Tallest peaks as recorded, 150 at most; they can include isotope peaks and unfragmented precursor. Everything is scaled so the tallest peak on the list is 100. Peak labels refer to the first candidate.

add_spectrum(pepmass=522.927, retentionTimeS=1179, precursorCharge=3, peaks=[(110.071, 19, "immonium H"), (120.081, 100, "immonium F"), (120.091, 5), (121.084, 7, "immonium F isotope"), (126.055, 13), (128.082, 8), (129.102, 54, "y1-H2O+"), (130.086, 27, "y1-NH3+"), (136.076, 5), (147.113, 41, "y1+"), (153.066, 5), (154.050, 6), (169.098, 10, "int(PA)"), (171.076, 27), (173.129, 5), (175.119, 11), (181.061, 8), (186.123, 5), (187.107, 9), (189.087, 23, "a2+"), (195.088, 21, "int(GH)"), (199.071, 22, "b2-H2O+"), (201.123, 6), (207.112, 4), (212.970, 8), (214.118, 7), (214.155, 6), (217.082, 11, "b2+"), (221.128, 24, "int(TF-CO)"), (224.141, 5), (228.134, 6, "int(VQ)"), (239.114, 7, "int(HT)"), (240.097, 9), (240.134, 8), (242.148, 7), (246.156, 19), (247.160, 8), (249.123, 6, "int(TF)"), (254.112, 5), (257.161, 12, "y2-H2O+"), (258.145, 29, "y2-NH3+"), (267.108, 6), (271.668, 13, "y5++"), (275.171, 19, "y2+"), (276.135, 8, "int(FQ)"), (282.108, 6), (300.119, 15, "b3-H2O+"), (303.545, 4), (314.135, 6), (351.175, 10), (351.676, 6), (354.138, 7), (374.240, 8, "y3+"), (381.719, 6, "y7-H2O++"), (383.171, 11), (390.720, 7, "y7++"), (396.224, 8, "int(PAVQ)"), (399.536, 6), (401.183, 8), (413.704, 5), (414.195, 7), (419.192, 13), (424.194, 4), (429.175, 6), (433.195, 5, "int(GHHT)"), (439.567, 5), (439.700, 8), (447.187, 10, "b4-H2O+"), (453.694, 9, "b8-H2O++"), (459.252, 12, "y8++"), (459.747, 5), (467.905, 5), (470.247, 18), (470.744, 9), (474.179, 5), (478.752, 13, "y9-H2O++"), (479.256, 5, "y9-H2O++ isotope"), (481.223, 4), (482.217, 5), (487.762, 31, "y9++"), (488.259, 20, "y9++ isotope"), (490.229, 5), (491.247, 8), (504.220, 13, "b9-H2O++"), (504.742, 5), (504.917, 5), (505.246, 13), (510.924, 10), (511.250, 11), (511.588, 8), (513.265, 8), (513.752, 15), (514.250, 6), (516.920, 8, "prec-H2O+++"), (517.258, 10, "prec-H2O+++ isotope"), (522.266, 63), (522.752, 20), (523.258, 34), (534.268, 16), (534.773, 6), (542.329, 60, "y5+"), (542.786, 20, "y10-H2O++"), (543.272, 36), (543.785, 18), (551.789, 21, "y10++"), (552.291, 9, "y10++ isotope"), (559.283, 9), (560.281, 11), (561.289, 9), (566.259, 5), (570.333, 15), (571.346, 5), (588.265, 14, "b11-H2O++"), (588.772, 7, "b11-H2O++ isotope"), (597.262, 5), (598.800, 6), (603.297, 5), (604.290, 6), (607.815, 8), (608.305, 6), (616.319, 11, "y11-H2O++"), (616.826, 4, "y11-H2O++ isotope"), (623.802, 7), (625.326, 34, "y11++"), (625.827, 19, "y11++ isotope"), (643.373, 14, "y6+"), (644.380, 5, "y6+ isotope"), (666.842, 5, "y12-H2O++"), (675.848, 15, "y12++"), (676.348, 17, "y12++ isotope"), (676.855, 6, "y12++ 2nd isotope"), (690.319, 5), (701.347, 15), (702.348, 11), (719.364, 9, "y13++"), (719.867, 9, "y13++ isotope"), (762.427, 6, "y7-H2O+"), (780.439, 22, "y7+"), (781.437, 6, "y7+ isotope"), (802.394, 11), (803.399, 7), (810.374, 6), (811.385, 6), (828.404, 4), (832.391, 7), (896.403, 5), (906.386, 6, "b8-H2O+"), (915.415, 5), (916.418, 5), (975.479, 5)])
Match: ESTFQGHHTPAVQK (99%)
Formula: C68H103N21O22 | Theoretical neutral mass: 1565.7587 Da | Cleavages seen: 12 of 13 | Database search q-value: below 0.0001 | Neutral mass: 1565.759 Da | Order not fixed by the main ion series: P10-A11

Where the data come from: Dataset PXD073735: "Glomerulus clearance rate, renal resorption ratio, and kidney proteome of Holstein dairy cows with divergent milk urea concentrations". In terms of species, the sample is from Bos taurus. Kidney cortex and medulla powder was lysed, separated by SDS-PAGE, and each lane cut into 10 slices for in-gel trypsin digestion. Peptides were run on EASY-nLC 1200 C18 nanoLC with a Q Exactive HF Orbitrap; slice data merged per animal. Conditions of this sample: strain: German Holstein; material: kidney cortex and medulla; medium: total mixed ration, 15% crude protein. Proteins were digested with trypsin. The peptides were measured on Q Exactive HF.